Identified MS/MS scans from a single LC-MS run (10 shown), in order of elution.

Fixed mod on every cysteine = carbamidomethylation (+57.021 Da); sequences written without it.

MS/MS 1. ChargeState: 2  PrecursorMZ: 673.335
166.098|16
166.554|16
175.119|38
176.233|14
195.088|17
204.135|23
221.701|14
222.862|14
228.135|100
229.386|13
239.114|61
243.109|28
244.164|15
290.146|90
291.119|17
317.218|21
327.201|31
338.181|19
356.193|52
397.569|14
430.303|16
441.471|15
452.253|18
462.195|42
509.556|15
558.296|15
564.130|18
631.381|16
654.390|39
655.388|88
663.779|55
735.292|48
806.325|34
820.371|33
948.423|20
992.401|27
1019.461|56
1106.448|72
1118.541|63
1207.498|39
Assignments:
820.371  y7
948.423  y8
1019.461  y9
1118.541  y10
228.135  b2
327.201  b3
What it could be:
  VQVAQSEEEAQK	good
Chemical formula: C55H92N16O23; Matched intensity: 23%; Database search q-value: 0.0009
Likely co-fragmented peptide: HTNWAGTDGDDR (2+, m/z 672.78): y1 175.119, b2 239.114, y2 290.146, y4 462.195, y7 735.292, y8 806.325, y9 992.401, y10 1106.448, y11 1207.498

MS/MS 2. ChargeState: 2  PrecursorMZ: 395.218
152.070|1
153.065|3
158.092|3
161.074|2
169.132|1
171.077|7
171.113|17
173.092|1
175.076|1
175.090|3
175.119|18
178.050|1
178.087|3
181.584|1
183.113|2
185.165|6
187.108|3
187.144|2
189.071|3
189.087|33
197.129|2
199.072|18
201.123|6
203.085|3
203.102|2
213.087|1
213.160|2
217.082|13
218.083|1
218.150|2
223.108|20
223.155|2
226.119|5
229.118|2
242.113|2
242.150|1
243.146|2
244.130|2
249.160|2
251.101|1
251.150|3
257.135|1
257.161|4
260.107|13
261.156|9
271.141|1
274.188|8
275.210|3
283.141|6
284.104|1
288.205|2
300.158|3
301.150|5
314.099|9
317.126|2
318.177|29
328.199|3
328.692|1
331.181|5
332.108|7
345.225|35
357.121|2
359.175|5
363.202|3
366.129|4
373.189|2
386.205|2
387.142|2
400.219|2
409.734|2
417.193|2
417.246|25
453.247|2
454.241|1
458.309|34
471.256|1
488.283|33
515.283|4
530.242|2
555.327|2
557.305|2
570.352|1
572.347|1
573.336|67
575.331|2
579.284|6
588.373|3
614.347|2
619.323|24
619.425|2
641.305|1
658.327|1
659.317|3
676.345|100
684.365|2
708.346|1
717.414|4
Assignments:
261.156  y2
318.177  y3
417.246  y4
488.283  y5
619.323  y6
676.345  y7
171.113  b2
373.189  b4
243.146  y2-H2O
244.130  y2-NH3
301.150  y3-NH3
400.219  y4-NH3
471.256  y5-NH3
659.317  y7-NH3
260.107  int. GMA
271.141  int. VGN
359.175  int. GMAV
What it could be:
  IGMAVGNK	firm
Chemical formula: C33H60N10O10S; Matched intensity: 39%; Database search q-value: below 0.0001
Likely co-fragmented peptide: DTDIAVR (2+, m/z 395.21): y1 175.119, b2 217.082, y2 274.188, b3 332.108, y3 345.225, y4 458.309, y5 573.336

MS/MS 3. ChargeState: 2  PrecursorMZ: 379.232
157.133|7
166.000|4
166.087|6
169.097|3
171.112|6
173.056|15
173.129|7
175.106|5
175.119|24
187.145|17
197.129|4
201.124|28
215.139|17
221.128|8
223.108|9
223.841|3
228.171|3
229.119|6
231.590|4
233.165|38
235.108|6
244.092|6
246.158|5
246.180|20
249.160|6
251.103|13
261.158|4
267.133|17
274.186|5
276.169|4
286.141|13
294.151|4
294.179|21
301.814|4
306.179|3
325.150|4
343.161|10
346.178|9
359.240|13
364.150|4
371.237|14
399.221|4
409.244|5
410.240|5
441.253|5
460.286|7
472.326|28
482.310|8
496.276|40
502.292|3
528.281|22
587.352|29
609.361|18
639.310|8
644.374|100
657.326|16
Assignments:
175.119  y1
246.158  y2
359.240  y3
472.326  y4
587.352  y5
294.179  y5++
644.374  y6
171.112  b2
286.141  b3
399.221  b4
What it could be:
  IGDILAR	firm
Chemical formula: C33H60N10O10; Matched intensity: 35%; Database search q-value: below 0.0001

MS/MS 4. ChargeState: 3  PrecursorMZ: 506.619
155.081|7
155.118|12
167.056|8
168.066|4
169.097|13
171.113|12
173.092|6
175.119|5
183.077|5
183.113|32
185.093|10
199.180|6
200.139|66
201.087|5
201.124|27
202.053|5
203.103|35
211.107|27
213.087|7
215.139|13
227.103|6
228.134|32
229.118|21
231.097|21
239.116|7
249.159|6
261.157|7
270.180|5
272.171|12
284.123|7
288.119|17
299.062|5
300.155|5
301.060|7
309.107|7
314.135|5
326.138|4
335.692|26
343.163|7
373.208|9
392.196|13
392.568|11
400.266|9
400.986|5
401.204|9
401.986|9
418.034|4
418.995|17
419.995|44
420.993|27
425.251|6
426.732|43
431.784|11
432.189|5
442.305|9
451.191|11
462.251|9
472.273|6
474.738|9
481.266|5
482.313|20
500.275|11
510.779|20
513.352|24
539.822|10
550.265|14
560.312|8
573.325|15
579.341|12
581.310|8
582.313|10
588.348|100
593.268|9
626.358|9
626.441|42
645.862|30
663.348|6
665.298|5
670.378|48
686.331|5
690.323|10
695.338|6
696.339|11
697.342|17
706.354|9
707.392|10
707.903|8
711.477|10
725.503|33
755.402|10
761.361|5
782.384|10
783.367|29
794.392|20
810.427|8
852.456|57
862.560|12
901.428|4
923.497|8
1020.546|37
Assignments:
175.119  y1
272.171  y2
400.266  y3
513.352  y4
725.503  y6
862.560  y7
431.784  y7++
482.313  y8++
539.822  y9++
588.348  y10++
392.568  y10+++
645.862  y11++
228.134  b2
343.163  b3
579.341  y10-H2O++
211.107  b2-NH3
326.138  b3-NH3
200.139  a2
314.135  int. PDT
451.191  int. PDTH
550.265  int. PDTHV
663.348  int. PDTHVI
What it could be:
  NLDPDTHVIIKPR	firm
Chemical formula: C67H112N20O20; Matched intensity: 31%; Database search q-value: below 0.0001
Likely co-fragmented peptide: TEGIVPAPESAHAIK (3+, m/z 507.27): b2 231.097, b3 288.119, b4 401.204, b5 500.275, y6 626.358, y7 755.402, y8 852.456, y9 923.497, y10 1020.546

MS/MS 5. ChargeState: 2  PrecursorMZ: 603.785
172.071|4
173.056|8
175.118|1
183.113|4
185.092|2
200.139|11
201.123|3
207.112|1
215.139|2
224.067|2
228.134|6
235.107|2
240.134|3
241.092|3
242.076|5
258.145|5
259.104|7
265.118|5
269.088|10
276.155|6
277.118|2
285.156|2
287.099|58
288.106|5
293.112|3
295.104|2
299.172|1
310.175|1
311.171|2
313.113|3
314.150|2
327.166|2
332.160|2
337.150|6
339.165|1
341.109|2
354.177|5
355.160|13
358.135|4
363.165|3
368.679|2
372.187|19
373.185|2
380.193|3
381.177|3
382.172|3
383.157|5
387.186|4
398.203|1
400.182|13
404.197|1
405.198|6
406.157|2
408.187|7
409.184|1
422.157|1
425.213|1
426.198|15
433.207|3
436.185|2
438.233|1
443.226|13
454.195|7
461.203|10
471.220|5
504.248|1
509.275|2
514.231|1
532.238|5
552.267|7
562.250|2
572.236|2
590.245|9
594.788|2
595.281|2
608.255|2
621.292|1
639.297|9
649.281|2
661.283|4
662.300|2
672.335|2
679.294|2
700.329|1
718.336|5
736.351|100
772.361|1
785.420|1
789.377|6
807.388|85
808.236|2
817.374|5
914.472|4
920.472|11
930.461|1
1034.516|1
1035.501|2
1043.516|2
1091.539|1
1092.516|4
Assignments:
310.175  y2
438.233  y3
509.275  y4
672.335  y5
785.420  y6
914.472  y7
1043.516  y8
293.112  b2
422.157  b3
265.118  a2
594.788  precursor-H2O++
595.281  precursor-NH3++
What it could be:
  YEELYAQYK	good
Chemical formula: C57H79N11O18; Matched intensity: 4%; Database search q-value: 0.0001

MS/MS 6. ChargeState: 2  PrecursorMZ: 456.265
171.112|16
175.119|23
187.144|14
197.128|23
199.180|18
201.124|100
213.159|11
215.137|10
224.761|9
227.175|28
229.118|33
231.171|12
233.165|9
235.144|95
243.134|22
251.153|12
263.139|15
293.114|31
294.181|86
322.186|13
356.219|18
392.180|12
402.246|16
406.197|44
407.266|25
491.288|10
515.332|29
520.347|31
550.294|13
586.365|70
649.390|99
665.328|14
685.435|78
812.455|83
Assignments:
294.181  y2
407.266  y3
520.347  y4
649.390  y5
812.455  y6
263.139  b2
392.180  b3
235.144  a2
356.219  int. ELI
406.197  int. YEL
What it could be:
  VYELIFK	firm
Chemical formula: C46H70N8O11; Matched intensity: 45%; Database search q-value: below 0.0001

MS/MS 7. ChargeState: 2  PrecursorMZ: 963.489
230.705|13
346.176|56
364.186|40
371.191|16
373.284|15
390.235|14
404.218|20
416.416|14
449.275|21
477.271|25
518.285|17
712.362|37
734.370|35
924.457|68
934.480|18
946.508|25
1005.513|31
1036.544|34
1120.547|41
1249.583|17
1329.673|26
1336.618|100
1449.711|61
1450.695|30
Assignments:
390.235  y4
518.285  y5
734.370  y7
934.480  y9
1005.513  y10
1120.547  y11
1249.583  y12
1336.618  y13
1449.711  y14
364.186  b3
477.271  b4
346.176  b3-H2O
449.275  a4
What it could be:
  LSYILSEDATVTDQGSVK	firm
Chemical formula: C83H136N20O32; Matched intensity: 61%; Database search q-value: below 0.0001

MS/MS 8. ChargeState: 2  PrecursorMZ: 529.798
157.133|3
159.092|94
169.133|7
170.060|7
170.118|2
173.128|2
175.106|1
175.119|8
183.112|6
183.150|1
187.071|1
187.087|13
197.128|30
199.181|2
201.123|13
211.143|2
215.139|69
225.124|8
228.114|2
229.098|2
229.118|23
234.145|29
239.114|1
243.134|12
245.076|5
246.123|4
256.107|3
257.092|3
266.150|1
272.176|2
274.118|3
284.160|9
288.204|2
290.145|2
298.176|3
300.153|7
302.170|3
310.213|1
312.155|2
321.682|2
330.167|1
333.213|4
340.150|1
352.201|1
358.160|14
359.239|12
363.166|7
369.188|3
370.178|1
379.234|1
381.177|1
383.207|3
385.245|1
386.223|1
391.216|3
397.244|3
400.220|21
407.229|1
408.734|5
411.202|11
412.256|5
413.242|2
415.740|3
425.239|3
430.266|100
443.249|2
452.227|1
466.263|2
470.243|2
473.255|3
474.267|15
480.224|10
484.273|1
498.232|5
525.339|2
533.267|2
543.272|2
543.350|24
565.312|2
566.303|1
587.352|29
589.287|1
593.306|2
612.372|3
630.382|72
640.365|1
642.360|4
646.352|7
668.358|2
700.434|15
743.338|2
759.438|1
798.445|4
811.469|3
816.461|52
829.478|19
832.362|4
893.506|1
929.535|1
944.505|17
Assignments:
234.145  y2
333.213  y3
430.266  y4
543.350  y5
272.176  y5++
630.382  y6
816.461  y7
408.734  y7++
243.134  b2
412.256  y4-H2O
413.242  y4-NH3
525.339  y5-H2O
612.372  y6-H2O
798.445  y7-H2O
400.220  y7-NH3++
225.124  b2-H2O
411.202  b3-H2O
498.232  b4-H2O
215.139  a2
169.133  int. PV-CO
173.128  int. SL-CO
183.112  int. SL-H2O
183.150  int. LP-CO
197.128  int. PV
201.123  int. SL
211.143  int. LP
246.123  int. WS-CO
256.107  int. WS-H2O
266.150  int. PVS-H2O
274.118  int. WS
284.160  int. PVS
298.176  int. SLP
310.213  int. LPV
397.244  int. SLPV
159.092  imm W
What it could be:
  ELWSLPVSK	firm
Chemical formula: C50H79N11O14; Matched intensity: 67%; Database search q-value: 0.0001

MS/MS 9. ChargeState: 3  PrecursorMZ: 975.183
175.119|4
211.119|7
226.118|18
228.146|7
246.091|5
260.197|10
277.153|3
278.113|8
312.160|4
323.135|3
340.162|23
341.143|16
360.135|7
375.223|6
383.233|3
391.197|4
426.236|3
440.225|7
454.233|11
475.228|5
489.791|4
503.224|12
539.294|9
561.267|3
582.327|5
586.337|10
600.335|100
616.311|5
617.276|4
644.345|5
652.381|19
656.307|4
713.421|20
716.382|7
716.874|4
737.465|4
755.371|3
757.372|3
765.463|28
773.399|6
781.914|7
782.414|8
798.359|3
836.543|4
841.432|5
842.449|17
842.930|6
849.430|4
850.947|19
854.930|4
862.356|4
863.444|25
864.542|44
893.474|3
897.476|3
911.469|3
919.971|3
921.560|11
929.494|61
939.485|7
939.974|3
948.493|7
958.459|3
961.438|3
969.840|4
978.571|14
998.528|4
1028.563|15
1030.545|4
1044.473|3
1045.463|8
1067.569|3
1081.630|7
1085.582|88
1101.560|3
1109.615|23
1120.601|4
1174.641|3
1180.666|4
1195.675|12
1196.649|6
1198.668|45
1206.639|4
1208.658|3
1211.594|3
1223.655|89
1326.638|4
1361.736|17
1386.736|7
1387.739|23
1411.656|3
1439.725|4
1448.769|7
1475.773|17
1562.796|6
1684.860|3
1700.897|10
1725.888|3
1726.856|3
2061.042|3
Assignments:
260.197  y2
375.223  y3
600.335  y5
713.421  y6
929.494  y8
1028.563  y9
1085.582  y10
1198.668  y11
1361.736  y12
1475.773  y13
1700.897  y15
850.947  y15++
228.146  b2
440.225  b4
539.294  b5
652.381  b6
765.463  b7
383.233  b7++
864.542  b8
921.560  b9
978.571  b10
489.791  b10++
1109.615  b11
1223.655  b12
1448.769  b14
1562.796  b15
781.914  b15++
1725.888  b16
863.444  b16++
919.971  b17++
948.493  b18++
582.327  y5-H2O
1067.569  y10-H2O
1180.666  y11-H2O
211.119  b2-NH3
1206.639  b12-NH3
716.382  b14-NH3++
773.399  b15-NH3++
854.930  b16-NH3++
939.485  b18-H2O++
939.974  b18-NH3++
737.465  a7
226.118  int. PQ
246.091  int. MN
277.153  int. YL
278.113  int. NY
340.162  int. NPQ
341.143  int. PQD
360.135  int. GGMN
391.197  int. NYL
454.233  int. LPQD
503.224  int. PQNY
616.311  int. PQNYL
782.414  b15++ 13C
What it could be:
  ARPDVILVGGMNPQNYLGVSELPQDIK	firm
Chemical formula: C129H211N35O40S; Matched intensity: 80%; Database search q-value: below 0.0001

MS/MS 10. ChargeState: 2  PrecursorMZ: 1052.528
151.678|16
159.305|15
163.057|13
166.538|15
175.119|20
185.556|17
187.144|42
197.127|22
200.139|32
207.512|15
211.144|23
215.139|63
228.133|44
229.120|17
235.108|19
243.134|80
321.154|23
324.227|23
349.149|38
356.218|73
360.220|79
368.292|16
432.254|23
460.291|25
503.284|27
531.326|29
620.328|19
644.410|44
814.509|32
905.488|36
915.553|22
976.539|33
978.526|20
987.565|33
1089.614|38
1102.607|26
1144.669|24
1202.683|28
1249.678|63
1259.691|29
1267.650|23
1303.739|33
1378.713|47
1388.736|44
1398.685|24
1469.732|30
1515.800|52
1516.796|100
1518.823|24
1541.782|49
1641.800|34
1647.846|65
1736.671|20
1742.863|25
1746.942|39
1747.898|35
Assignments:
175.119  y1
432.254  y4
531.326  y5
644.410  y6
1102.607  y10
1249.678  y11
1378.713  y12
1541.782  y13
1742.863  y15
215.139  b2
197.127  b2-H2O
187.144  a2
349.149  int. FSN
356.218  int. EII
What it could be:
  TIFSNYEFDTEIIVASVR	good
Chemical formula: C96H146N22O31; Matched intensity: 30%; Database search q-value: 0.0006

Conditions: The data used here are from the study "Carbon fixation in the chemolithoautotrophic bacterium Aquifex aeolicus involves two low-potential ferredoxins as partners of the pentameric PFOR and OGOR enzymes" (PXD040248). The sample analysed here came from Aquifex aeolicus. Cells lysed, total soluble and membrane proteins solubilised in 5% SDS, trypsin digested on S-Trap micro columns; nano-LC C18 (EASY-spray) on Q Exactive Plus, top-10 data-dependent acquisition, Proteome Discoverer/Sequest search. Sample details: strain: VF5; material: cells; medium: SME mineral medium with thiosulfate under H2/CO2; time: late exponential phase; extract: total protein extract (5% SDS), S-Trap digestion. Protease: trypsin. The spectra were recorded with HCD fragmentation.